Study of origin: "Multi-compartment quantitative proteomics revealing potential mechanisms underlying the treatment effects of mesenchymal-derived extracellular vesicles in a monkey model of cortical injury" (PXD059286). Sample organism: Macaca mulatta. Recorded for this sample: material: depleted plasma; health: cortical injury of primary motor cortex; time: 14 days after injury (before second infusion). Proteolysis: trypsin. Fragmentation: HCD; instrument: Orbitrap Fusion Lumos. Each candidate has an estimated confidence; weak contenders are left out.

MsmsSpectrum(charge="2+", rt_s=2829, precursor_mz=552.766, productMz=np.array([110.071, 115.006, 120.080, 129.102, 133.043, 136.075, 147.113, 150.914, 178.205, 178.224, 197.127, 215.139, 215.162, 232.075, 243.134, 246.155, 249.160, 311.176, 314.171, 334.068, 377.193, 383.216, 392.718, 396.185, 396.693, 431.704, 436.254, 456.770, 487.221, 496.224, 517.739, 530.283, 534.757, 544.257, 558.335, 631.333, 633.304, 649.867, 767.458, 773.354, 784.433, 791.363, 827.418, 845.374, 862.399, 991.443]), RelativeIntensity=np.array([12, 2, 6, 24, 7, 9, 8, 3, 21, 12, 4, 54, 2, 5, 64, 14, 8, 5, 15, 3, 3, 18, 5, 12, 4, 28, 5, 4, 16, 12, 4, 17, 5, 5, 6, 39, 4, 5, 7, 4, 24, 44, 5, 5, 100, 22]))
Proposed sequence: LEAC[Carbamidomethyl]TFHRA
Estimated probability: 99%
Modifications: carbamidomethylation on C4 | Elemental formula: C47H73N15O14S | Calculated monoisotopic mass: 1103.5182 Da | Order not shown by the fragments: R8-A9
Fragment ions: 110.071 imm H; 120.080 imm F; 133.043 imm C(cam); 215.139 a2; 232.075 int(AC[Carbamidomethyl]); 243.134 b2; 246.155 y2; 314.171 b3; 383.216 y3; 396.185 y6++; 431.704 y7++; 487.221 y8-H2O++; 496.224 y8++; 530.283 y4; 544.257 precursor-NH3++; 631.333 y5; 773.354 y6-H2O; 791.363 y6; 845.374 y7-NH3; 862.399 y7; 991.443 y8